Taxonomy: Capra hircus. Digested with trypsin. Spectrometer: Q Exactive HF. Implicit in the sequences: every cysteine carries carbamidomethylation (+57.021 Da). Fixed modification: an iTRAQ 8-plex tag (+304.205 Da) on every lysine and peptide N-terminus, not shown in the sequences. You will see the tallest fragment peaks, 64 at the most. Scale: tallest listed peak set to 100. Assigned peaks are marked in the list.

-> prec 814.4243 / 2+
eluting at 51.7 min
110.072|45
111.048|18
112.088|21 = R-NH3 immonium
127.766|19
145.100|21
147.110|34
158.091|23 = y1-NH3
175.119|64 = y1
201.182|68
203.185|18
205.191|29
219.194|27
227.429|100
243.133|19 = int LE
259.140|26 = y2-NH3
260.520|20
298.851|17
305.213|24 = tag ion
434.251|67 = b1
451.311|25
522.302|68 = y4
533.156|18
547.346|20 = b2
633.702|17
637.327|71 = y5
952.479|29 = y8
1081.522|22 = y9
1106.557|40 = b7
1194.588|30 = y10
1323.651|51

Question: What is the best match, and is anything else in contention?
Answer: ELESLDDVFTR 99%

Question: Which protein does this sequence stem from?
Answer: Neudesin (A0A8C2XVU4), residues 286 to 296; the same sequence is also encoded elsewhere (other genes: 1).

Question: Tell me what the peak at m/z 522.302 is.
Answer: m/z 522.302 = y4; the last 4 residues (VFTR), charge 1+.

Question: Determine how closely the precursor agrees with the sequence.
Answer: Theoretical m/z 814.4277; mass error -4.1 ppm.

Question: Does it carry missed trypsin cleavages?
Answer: The peptide contains none.